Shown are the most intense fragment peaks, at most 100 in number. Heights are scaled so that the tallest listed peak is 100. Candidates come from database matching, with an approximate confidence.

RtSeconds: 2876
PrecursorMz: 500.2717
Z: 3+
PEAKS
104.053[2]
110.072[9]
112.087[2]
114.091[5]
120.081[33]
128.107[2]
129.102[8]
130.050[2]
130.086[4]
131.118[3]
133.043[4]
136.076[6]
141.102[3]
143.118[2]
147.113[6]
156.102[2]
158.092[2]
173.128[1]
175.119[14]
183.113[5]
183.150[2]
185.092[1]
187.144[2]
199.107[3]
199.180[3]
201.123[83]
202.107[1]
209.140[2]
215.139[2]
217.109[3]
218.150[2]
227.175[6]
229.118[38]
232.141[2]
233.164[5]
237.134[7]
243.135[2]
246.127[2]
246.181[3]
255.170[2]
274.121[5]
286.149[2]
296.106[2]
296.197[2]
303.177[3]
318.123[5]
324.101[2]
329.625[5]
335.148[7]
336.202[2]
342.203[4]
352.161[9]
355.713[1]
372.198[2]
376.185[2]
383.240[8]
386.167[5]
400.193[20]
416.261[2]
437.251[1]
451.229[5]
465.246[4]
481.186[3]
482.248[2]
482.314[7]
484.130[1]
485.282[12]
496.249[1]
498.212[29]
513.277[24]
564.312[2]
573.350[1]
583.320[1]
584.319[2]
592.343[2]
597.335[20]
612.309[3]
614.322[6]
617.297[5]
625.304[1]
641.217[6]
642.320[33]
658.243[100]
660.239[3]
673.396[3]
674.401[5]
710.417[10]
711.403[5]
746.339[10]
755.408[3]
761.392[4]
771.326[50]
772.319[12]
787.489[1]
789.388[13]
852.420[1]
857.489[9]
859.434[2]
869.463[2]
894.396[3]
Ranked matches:
- RENLEFIDVHVK [0.99]
Monoisotopic mass: 1497.7940 Da
Protein's organism: Mus musculus
Observed mass: 1497.793 Da
Residues the ladder does not order: R1-E2, D8-V9
Fragment ions: 110.072 Imm-H, 112.087 Imm-R-NH3, 120.081 Imm-F, 129.102 y1-H2O, 130.086 y1-NH3, 147.113 y1, 246.181 y2, 286.149 b2, 336.202 int. VHV, 352.161 int. DVH, 355.713 y6++, 372.198 a3, 376.185 int. FID, 383.240 y3, 400.193 b3, 451.229 int. DVHV, 465.246 int. IDVH, 485.282 a4, 496.249 b4-NH3, 513.277 b4, 597.335 y5, 614.322 a5, 642.320 b5, 710.417 y6, 761.392 a6, 789.388 b6, 857.489 y7
Apparently also in the isolation window: DLIC[Carbamidomethyl]YC[Carbamidomethyl]R [z=2] - 175.119 y1, 229.118 b2, 335.148 y2, 342.203 b3, 498.212 y3, 658.243 y4, 771.326 y5

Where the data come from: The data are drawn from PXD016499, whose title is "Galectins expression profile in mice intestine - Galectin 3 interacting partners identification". The sample material stems from Mus musculus. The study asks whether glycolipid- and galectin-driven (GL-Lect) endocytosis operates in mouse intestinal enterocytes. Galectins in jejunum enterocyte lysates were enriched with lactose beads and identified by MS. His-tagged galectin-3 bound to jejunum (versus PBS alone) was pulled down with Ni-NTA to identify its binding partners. Proteolysis: trypsin. Fragmentation method: HCD.